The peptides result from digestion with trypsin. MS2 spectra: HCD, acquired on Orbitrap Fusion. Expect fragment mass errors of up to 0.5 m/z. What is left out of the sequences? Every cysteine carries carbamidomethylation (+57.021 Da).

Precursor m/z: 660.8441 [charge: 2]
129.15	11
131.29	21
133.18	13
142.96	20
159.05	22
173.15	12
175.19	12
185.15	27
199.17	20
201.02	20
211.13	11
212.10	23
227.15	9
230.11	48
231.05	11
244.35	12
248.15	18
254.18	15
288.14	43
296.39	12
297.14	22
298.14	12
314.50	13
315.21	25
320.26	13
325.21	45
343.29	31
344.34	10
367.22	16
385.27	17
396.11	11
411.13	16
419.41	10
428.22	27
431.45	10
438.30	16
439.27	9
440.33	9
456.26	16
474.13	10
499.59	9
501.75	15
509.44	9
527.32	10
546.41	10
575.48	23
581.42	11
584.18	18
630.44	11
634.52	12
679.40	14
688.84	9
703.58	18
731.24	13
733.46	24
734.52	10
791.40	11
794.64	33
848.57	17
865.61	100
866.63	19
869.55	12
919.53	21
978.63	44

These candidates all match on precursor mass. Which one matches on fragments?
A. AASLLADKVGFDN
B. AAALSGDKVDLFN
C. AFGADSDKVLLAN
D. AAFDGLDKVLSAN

Choose A, AASLLADKVGFDN. b and y ions with a match: 14 for A, 2 for B, 1 for C and 3 for D.

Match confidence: 99%
Annotation: 865.61 is y8, 230.11 is b3, 325.21 is b4-H2O, 978.63 is y9, 794.64 is y7, 343.29 is b4, 315.21 is a4, 212.10 is b3-H2O, 142.96 is b2, 866.63 is y8 isotope, 248.15 is y2, 456.26 is b5, 438.30 is b5-H2O, 679.40 is y6, 133.18 is y1, 869.55 is b9, 527.32 is b6, 546.41 is y10(2+), 509.44 is b6-H2O